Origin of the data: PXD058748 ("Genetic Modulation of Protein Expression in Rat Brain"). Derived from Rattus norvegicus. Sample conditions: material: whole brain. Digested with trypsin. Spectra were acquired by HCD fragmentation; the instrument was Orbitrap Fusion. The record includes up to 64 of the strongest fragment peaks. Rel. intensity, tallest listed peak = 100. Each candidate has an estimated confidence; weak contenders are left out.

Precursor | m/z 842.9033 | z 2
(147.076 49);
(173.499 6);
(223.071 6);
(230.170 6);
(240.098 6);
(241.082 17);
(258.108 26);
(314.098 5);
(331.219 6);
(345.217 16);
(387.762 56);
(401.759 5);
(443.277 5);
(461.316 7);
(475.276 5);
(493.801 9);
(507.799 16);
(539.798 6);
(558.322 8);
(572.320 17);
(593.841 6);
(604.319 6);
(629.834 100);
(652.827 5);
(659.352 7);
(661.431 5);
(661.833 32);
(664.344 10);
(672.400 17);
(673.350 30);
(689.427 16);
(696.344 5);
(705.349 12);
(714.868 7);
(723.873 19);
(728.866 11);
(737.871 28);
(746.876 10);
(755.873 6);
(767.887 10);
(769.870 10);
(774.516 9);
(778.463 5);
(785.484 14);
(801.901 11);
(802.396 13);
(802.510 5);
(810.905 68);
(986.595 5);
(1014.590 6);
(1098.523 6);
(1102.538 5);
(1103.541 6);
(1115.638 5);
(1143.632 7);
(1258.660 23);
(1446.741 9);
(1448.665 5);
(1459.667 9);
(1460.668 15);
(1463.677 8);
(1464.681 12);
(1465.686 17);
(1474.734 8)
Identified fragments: 147.076 y1, 461.316 b1, 689.427 b3, 802.510 b4, 475.276 b5^2+, 539.798 b6^2+, 604.319 b7^2+, 661.833 b8^2+, 705.349 b9^2+, 769.870 b10^2+, 258.108 y2-18, 672.400 b3-17, 785.484 b4-17, 1014.590 b6-64, 1143.632 b7-64, 1258.660 b8-64, 652.827 b8-18^2+, 696.344 b9-18^2+, 1474.734 b10-64, 661.431 a3, 774.516 a4, 810.905 precursor-64^2+
Best hit: [TMTpro]-RVEIM[Oxidation]EEDSEQ
Match confidence: 0.99
Modifications: a TMTpro tag on the N-terminus and oxidation on M5; Formula: C62[13C]7H114N16[15N]2O28S; Monoisotopic mass: 1683.7946 Da; Share of listed intensity explained: 38%; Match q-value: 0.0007; Source protein: Ubiquitin carboxyl-terminal hydrolase (Usp14, Q5U2N2); Measured neutral mass: 1683.792 Da; Order not shown by the fragments: V2-E3